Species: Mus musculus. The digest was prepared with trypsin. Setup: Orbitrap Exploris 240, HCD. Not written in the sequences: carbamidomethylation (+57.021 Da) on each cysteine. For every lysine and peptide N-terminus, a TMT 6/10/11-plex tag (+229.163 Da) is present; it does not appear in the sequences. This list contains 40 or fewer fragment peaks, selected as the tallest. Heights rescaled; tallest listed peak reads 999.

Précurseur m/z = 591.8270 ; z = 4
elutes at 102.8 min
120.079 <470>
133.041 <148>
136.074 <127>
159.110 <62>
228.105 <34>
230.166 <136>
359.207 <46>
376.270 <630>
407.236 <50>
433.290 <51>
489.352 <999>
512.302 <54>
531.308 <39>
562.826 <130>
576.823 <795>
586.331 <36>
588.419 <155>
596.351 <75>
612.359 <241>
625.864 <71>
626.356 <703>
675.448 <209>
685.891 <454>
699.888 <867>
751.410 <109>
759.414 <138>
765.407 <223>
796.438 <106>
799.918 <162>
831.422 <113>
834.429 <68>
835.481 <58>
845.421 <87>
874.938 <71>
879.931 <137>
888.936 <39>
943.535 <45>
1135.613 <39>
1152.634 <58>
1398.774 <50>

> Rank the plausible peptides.
ELNARPLEVFMCSVLK, high

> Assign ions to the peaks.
{"y1": 376.270, "y2": 489.352, "y3": 588.419, "y4": 675.448, "y5": 835.481, "b1": 359.207, "b3": 586.331, "b5^2": 407.236, "b7^2": 512.302, "b8": 1152.634, "b8^2": 576.823, "b9^2": 626.356, "b10": 1398.774, "b10^2": 699.888, "b11^2": 765.407, "b12^2": 845.421, "b13^2": 888.936, "b5-17": 796.438, "b8-17": 1135.613, "b13-18^2": 879.931, "F immonium": 120.079, "C(cam) immonium": 133.041, "intact tag": 230.166}

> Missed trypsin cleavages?
Zero missed sites.

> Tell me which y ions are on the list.
y1, y2, y3, y4 and y5.

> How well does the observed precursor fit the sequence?
Expected m/z 591.8350; deviation -13.6 ppm.